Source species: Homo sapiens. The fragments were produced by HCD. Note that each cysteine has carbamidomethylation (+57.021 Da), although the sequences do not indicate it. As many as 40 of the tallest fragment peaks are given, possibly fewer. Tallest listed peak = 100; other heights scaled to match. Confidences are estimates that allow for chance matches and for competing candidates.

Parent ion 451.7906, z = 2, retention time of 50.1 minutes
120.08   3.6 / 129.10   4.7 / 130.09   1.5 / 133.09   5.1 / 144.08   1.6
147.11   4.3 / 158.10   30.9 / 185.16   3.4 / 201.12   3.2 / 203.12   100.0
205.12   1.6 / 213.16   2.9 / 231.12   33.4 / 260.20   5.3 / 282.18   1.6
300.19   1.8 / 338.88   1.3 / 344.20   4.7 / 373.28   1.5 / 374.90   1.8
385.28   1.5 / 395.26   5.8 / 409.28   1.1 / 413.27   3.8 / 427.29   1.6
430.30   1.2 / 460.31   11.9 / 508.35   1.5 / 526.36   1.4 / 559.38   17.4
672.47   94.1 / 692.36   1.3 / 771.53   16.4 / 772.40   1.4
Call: MVLVSLLK
Estimated probability: 99%
Modifications: none
Molecular formula: C42H79N9O10S
Monoisotopic mass: 901.5671 Da
Matched intensity: 83%
Cleavages seen: 7 of 7
Organism: Homo sapiens
Precursor neutral mass: 901.567 Da
Residues whose order the peaks leave open: none
Fragment ions:
147.11: y1
260.20: y2
373.28: y3
460.31: y4
559.38: y5
672.47: y6
771.53: y7
231.12: b2
344.20: b3
129.10: y1-H2O
130.09: y1-NH3
203.12: a2
185.16: int(VL-CO)
201.12: int(SL)
213.16: int(VL)
282.18: int(LVS-H2O)
300.19: int(LVS)
413.27: int(LVSL)